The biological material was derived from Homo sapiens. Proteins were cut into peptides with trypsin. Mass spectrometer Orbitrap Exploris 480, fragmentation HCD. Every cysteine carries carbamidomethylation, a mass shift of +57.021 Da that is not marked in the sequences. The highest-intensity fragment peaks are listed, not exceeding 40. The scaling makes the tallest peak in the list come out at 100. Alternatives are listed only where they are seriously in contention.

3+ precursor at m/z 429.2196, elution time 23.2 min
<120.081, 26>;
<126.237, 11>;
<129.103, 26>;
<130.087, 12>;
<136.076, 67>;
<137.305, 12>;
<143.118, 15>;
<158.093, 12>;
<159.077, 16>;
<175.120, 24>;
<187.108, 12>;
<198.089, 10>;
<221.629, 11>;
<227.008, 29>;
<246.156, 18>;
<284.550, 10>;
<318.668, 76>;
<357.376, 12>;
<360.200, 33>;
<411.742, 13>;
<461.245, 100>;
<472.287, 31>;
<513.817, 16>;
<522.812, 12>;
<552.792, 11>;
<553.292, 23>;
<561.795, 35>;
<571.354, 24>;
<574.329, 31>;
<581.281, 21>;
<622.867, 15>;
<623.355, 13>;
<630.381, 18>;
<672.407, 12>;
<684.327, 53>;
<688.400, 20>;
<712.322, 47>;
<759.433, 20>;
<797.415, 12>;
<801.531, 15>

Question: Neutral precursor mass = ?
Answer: It is 1284.637 Da, since (m/z − 1.00728) × 3 gives that value.

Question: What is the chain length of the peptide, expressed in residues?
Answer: The peptide is 11 residues long.

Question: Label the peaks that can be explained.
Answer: 175.120 (y1 +R) | 246.156 (y2 +A) | 360.200 (y3 +N) | 461.245 (y4 +T) | 574.329 (y5 +L) | 561.795 (y10²⁺) | 581.281 (b5) | 712.322 (b6 +M) | 158.093 (y1-NH3) | 552.792 (y10-H2O²⁺) | 684.327 (a6) | 120.081 (imm. F) | 136.076 (imm. Y)

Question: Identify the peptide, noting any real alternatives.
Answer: YFRGGMLTNAR
Certainty: very high
Close rivals: n/a

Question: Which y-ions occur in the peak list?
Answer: y1, y2, y3, y4, y5 and y10.

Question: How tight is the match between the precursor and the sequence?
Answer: The calculated m/z is 429.2205, so the error is -2.1 ppm.